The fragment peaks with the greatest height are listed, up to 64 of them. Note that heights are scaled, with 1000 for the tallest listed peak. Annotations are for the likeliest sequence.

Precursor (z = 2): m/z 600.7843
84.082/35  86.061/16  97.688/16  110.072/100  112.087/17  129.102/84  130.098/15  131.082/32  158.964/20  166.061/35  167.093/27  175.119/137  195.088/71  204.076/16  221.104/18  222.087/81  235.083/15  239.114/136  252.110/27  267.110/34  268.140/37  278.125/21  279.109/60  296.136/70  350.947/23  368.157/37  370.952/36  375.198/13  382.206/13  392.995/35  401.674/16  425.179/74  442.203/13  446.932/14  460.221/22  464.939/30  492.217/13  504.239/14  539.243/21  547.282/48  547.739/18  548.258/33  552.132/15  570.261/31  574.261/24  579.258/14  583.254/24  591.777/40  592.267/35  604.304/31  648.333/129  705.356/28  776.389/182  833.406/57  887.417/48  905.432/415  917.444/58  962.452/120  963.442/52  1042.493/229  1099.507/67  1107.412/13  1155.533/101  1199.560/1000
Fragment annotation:
ion	m/z
immonium H	110.07
immonium R-NH3	112.09
y1	175.12
a2	268.14
b2-H2O	278.13
b2	296.14
y3	375.20
b3	425.18
y5	547.28
p-H2O++	591.78
p-NH3++	592.27
y6	648.33
y7	776.39
y8-H2O	887.42
y8	905.43
y9	1099.51
Matches:
1. TH[+57.0215]EQTTAAER 70%
Precursor neutral mass: 1199.554 Da

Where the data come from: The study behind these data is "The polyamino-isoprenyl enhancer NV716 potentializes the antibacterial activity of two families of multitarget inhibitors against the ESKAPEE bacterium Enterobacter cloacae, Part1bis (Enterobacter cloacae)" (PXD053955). The sample analysed here came from Enterobacter cloacae. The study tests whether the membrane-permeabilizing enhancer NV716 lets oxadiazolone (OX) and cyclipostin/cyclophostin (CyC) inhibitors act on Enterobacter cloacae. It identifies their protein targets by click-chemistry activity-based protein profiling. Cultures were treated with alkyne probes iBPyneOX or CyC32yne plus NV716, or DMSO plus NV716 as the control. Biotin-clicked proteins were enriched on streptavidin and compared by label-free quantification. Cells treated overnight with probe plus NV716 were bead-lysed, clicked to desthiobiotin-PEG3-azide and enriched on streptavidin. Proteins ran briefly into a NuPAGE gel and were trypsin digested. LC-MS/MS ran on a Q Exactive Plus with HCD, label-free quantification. Sample details: strain: ATCC 23355; material: cell lysate; extract: streptavidin enrichment of click-labelled proteins. Protease for the digest: trypsin. The data come from Q Exactive Plus. Processing: isotope clusters collapsed and converted to charge 1; other peaks left as measured.